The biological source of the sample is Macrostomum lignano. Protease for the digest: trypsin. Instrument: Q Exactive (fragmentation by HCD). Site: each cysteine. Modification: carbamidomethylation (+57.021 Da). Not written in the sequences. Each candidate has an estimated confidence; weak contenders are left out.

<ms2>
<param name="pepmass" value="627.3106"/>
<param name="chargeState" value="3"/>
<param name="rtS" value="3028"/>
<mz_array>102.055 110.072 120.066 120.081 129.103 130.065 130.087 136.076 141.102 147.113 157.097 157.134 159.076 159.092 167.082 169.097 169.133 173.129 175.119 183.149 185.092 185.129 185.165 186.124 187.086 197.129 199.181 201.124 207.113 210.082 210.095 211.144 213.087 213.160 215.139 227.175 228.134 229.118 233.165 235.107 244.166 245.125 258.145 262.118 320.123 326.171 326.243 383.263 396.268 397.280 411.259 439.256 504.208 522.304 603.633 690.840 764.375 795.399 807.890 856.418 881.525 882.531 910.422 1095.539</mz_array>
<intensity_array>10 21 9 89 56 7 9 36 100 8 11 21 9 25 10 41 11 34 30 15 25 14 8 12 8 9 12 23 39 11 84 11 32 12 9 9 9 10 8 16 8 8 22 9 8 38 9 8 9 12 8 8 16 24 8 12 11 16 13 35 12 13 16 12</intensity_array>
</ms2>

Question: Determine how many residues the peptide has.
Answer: It has 18 residues.

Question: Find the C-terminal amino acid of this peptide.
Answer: Arginine (R).

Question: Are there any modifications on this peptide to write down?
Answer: Modifications to report: none.

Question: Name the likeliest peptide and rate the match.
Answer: APPSFGDLGKDASDLFSR
Conf.: 99%

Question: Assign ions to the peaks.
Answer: 120.08 F immonium, 141.10 a2, 169.10 b2, 175.12 y1, 245.13 y2-NH3, 320.12 FGD internal, 504.21 PSFGD internal, 522.30 y4, 603.63 y17+++, 690.84 y13++, 764.38 y14++, 795.40 y7, 807.89 y15++, 856.42 y16++, 910.42 y8, 1095.54 y10